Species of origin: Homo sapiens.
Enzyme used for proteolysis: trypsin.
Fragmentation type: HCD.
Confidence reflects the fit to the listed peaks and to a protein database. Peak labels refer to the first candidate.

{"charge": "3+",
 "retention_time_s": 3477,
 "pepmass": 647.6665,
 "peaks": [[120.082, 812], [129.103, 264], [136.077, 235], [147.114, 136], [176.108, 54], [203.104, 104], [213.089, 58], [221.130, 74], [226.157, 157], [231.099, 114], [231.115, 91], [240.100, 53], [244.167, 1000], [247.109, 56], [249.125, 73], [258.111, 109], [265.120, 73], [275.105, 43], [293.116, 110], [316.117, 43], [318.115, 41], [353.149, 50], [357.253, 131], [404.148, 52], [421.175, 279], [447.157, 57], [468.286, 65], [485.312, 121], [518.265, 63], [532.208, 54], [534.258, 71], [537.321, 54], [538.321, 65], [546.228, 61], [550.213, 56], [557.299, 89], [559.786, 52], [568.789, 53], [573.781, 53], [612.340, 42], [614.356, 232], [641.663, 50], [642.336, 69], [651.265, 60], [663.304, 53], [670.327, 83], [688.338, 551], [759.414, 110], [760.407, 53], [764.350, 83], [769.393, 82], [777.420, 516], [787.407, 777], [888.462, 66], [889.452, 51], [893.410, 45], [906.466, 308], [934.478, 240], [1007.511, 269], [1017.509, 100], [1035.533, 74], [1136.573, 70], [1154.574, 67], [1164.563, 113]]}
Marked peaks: y(1) +K (147.114) | y(2) +P (244.167) | y(3) +I (357.253) | y(4) +Q (485.312) | y(5) +E (614.356) | y(6) +Y (777.420) | y(7) +E (906.466) | y(8) +T (1007.511) | y(9) +F (1154.574) | b(5) (557.299) | b(6) +M (688.338) | b(7) +V (787.407) | b(8) +F (934.478) | b(9) +T (1035.533) | b(9)++ (518.265) | b(10) +E (1164.563) | y(1)-H2O (129.103) | y(2)-H2O (226.157) | y(4)-NH3 (468.286) | y(6)-H2O (759.414) | y(7)-H2O (888.462) | y(9)-H2O (1136.573) | y(9)-H2O++ (568.789) | b(6)-H2O (670.327) | b(7)-H2O (769.393) | b(9)-H2O (1017.509) | b(10)-H2O++ (573.781) | precursor-H2O+++ (641.663) | int(TE-CO) (203.104) | int(TE-H2O) (213.089) | int(FT-CO) (221.130) | int(TE) (231.099) | int(FT-H2O) (231.115) | int(EQ-H2O) (240.100) | int(FT) (249.125) | int(EQ) (258.111) | int(EY-CO) (265.120) | int(EY-H2O) (275.105) | int(EY) (293.116) | int(EEG) (316.117) | int(EGM) (318.115) | int(YEQ) (421.175) | int(EEGM) (447.157) | int(YEQI) (534.258) | imm(F) (120.082) | imm(Y) (136.077)
First choice: KLEEGMVFTEYEQIPK, probability 0.99
Error: +9.0 ppm
Matched intensity: 89%
Bond coverage: 11 of 15
Source protein: Tyrosine-protein phosphatase non-receptor type 14 (PTPN14, Q15678)
Protein positions: 903-918
Protein's organism: Homo sapiens